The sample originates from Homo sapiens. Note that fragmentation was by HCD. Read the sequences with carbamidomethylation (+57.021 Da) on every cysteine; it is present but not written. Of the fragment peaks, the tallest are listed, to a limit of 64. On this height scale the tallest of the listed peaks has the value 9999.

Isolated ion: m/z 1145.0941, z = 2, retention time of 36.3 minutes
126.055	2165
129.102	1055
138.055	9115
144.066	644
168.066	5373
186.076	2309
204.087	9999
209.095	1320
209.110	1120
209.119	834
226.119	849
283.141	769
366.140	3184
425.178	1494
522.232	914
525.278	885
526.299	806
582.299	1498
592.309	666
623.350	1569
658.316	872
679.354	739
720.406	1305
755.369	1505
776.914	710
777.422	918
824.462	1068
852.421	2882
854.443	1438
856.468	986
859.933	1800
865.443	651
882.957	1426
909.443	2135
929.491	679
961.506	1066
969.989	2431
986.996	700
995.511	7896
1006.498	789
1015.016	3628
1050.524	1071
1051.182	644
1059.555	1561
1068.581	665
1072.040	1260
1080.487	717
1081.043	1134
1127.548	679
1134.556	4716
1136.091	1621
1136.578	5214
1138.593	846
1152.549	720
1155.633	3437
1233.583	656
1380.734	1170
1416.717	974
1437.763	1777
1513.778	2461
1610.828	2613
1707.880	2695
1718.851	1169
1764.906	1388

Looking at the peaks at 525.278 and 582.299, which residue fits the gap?
The separation is 57.021, consistent with glycine (G) at residue mass 57.021.

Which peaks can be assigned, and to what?
  658.32 y6
  755.37 y7
  852.42 y8
  909.44 y9
  1134.56 y11
  1416.72 y14
  1513.78 y15
  1610.83 y16
  1707.88 y17
  854.44 y17++
  1764.91 y18
  882.96 y18++
  995.51 y20++
  1059.56 y21++
  525.28 b5
  582.30 b6
  679.35 b7
  1155.63 b12
  1380.73 b14
  1437.76 b15
  1015.02 b21++
  1072.04 b22++
  129.10 y1-H2O
  987.00 y20-NH3++
  283.14 b3-NH3
  1138.59 b12-NH3
  1006.50 b21-NH3++
  1136.09 precursor-H2O++
  1136.58 precursor-NH3++
  226.12 internal PQ

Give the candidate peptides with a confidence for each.
GNKPQGPPPPGKPQGPPPQGDNK
Assignment confidence: very high, 99%
Other contenders: none found

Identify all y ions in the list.
y6, y7, y8, y9, y11, y14, y15, y16, y17, y18, y20 and y21.

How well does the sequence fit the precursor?
Since the calculated m/z is 1145.0904, the error works out to +3.3 ppm.